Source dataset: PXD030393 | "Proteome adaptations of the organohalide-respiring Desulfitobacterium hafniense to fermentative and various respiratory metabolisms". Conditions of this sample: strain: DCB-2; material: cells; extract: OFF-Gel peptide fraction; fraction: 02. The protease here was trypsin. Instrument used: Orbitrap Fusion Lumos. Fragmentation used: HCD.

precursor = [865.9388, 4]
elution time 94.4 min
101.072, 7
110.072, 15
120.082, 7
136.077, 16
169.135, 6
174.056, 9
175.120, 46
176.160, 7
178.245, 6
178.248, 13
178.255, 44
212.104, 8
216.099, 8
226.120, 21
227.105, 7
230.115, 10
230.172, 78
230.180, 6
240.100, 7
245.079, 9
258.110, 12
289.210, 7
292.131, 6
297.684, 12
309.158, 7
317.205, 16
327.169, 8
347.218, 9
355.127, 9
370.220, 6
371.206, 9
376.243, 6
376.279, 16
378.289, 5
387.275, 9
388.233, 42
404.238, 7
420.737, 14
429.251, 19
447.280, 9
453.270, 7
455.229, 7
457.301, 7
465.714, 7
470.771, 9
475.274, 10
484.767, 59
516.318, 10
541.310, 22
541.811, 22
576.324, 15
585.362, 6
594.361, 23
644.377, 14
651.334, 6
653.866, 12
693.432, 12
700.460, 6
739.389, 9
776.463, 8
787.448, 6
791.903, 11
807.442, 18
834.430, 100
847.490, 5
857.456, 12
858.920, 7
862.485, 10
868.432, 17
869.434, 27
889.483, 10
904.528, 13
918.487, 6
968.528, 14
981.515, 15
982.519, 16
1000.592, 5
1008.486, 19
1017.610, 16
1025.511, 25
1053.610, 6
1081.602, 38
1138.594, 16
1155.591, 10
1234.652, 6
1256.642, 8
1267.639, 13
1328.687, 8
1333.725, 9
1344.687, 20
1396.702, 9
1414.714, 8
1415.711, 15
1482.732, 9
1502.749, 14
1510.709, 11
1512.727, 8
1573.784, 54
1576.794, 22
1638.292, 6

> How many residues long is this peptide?
A total of 26 residues.

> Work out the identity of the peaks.
101.072: imm Q
110.072: imm H
136.077: imm Y
175.120: y1
230.172: tag ion
297.684: b3^2
309.158: internal-PQT-H2O
327.169: internal-PQT
347.218: b4^2
387.275: y3
420.737: b5^2
455.229: internal-PQTQ
457.301: b2
484.767: b6^2
516.318: y4
541.310: b7^2
541.811: b7^2 M+1
594.361: b3
644.377: y5
653.866: b9^2
693.432: b4
776.463: b5-CH4SO
807.442: y6
904.528: b6-CH4SO
968.528: b6
1008.486: y7-NH3
1017.610: b7-CH4SO
1025.511: y7
1053.610: a7
1081.602: b7
1138.594: y8
1267.639: y9
1482.732: y11

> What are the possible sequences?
{"(tmt)-NLHVM(ox)QLPQTQQDEASQELW(diox)YQEVLR": "90%"}